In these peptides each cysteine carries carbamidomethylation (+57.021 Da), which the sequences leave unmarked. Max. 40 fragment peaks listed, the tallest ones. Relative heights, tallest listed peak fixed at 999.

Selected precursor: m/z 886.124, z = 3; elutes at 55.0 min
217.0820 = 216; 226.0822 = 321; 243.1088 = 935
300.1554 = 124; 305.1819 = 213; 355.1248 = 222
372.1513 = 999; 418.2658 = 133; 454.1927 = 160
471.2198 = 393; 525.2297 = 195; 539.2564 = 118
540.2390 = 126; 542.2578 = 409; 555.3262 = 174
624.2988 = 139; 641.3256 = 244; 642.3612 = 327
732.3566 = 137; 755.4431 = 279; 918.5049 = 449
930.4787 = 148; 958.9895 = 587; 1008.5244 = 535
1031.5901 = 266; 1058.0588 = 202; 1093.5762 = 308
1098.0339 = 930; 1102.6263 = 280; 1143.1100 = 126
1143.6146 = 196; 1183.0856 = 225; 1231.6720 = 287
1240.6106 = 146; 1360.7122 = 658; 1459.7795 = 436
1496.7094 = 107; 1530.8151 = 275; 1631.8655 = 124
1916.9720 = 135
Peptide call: NQEVAVVGGGNTAVEEALYLSHIASK
Confidence in the match: high, 99%
Modifications: none | Explained intensity: 84% | Neutral mass: 2655.350 Da
Fragment annotation:
305.1819,y3
418.2658,y4
555.3262,y5
642.3612,y6
755.4431,y7
918.5049,y8
1031.5901,y9
1102.6263,y10
1231.6720,y11
1360.7122,y12
1459.7795,y13
1530.8151,y14
1631.8655,y15
930.4787,y18^2
1916.9720,y19
958.9895,y19^2
1008.5244,y20^2
1058.0588,y21^2
1093.5762,y22^2
1143.1100,y23^2
243.1088,b2
372.1513,b3
471.2198,b4
542.2578,b5
641.3256,b6
226.0822,b2-17
355.1248,b3-17
454.1927,b4-17
525.2297,b5-17
624.2988,b6-17
300.1554,internal EVA
1143.6146,y23^2 M+1

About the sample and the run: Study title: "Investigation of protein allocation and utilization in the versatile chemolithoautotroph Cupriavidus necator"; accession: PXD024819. Sample species: Cupriavidus necator H16. Bead-beating lysis in urea/TEAB, DTT reduction, chloroacetamide alkylation, Lys-C and trypsin digestion, SPE cleanup; nanoLC C18 (50 cm) 90 min gradient on Q Exactive HF, data-dependent top-8 acquisition, label-free. The sample: strain: H16 (DSM 428); genome: GCA_000009285.2; material: whole cells; setting: chemostat steady state; medium: minimal medium, ammonium limitation (fructose carbon source); dilution rate: 0.25 per hour. enzyme=trypsin. Spectra were acquired by HCD fragmentation; the instrument was Q Exactive HF.